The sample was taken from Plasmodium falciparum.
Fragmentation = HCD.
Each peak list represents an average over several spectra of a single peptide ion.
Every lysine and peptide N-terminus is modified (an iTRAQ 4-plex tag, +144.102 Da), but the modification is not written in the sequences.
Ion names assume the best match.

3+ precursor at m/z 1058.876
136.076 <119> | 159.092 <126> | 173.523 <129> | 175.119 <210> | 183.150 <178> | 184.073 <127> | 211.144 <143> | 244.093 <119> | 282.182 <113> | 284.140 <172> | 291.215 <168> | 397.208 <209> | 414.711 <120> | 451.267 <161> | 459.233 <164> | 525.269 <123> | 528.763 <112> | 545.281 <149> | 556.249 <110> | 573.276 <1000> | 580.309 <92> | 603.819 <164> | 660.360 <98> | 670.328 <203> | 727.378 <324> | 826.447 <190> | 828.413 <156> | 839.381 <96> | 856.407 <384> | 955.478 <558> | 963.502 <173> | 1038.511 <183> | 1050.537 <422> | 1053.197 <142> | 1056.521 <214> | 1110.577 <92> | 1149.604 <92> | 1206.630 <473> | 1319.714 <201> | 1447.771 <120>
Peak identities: 136.076 -> immonium Y, 159.092 -> immonium W, 175.119 -> y1, 183.150 -> int(PI-CO), 211.144 -> int(PI), 244.093 -> int(EN), 282.182 -> int(PIA), 284.140 -> int(PW), 397.208 -> int(PIAD), 451.267 -> y3, 459.233 -> b3, 525.269 -> int(PIADQ), 545.281 -> a4, 556.249 -> b4-NH3, 573.276 -> b4, 580.309 -> y4, 603.819 -> y10++, 660.360 -> y11++, 670.328 -> b5, 727.378 -> y5, 826.447 -> y6, 828.413 -> a6, 839.381 -> b6-NH3, 856.407 -> b6, 955.478 -> b7, 963.502 -> y7, 1038.511 -> b8-H2O, 1050.537 -> y8, 1053.197 -> parent-NH3+++, 1056.521 -> b8, 1110.577 -> y19++, 1149.604 -> y9, 1206.630 -> y10, 1319.714 -> y11, 1447.771 -> y12
Peptide: AENNPWVTPIADQFQLGVSHVFEYIR
How sure: near certain, 99%
Molecular formula: C144[13C]3H216N37[15N]O41
Explained intensity: 92%